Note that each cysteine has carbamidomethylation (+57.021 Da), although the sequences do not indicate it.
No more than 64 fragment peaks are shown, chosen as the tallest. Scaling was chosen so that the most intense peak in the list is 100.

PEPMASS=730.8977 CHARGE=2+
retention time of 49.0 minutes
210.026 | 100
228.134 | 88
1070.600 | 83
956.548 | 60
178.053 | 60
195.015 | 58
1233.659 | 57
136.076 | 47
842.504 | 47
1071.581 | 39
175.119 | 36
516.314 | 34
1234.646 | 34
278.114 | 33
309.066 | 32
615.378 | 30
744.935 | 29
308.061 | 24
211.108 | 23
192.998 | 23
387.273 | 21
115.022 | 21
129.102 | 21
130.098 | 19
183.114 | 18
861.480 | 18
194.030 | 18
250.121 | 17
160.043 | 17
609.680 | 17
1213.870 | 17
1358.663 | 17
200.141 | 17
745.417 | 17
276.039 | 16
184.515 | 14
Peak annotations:
y1 175.119
y3 387.273
y4 516.314
y5 615.378
y7 842.504
y8 956.548
y9 1070.600
y10 1233.659
b2 228.134
b2-NH3 211.108
a2 200.141
internal NY 278.114
imm. Y 136.076
Match: LNYNNLNVEVLR
Confidence: 0.99
Mods: none
Molecular formula: C64H105N19O20
Theoretical neutral mass: 1459.7783 Da
Explained intensity: 47%
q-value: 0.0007
Order taken from the database: L1-N2, L6-N7, V10-L11

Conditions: The digest was prepared with trypsin. Tandem mass spectra were obtained on Q Exactive by means of HCD fragmentation.